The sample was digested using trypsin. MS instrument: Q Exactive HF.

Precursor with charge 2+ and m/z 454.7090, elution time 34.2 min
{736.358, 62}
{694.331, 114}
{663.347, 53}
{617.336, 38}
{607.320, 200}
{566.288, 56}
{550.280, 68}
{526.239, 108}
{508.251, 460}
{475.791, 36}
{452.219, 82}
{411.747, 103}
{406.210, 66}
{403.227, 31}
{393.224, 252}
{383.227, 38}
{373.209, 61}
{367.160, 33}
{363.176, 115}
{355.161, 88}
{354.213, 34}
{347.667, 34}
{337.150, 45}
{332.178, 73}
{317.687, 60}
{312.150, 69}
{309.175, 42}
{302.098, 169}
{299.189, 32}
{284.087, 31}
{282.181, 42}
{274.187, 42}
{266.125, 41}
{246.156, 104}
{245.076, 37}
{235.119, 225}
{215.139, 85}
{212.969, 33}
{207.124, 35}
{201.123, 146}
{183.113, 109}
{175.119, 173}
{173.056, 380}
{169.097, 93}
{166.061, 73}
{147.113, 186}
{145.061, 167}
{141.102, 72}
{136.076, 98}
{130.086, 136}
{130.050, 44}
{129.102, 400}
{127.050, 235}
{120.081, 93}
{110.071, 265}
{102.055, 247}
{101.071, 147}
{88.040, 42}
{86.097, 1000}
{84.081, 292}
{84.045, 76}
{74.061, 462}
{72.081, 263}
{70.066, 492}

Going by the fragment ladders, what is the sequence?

Precursor: m/z 454.7090; charge: 2+; neutral mass: 907.403 Da.

y-ion ladder, read starting at the C-terminus, from H2O plus a proton (19.018):
y1 175.119: +156.101 = R
y2 246.156: +71.037 = A
y3 393.224: +147.068 = F
y4 508.251: +115.027 = D
y5 607.320: +99.069 = V
y6 736.358: +129.038 = E
From the last y ion up to MH+: 172.05 = a gap, perhaps D + G

The b series is read from the N-terminus and starts from a proton (1.007):
b2 173.056: +172.049 = a gap, perhaps D + G
b3 302.098: +129.042 = E

Sequence with mass gaps: [172.049 Da]EVDFAR.

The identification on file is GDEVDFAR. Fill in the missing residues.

172.049 Da is GD, whose residues add up to 172.048.
Peptide mass: 907.404 Da (calculated).

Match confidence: 0.99
Explained peaks: 175.119 -> y1, 246.156 -> y2, 393.224 -> y3, 508.251 -> y4, 607.320 -> y5, 736.358 -> y6, 173.056 -> b2, 302.098 -> b3, 284.087 -> b3-H2O, 145.061 -> a2, 72.081 -> imm(V), 84.045 -> imm(E-H2O), 88.040 -> imm(D), 102.055 -> imm(E), 120.081 -> imm(F)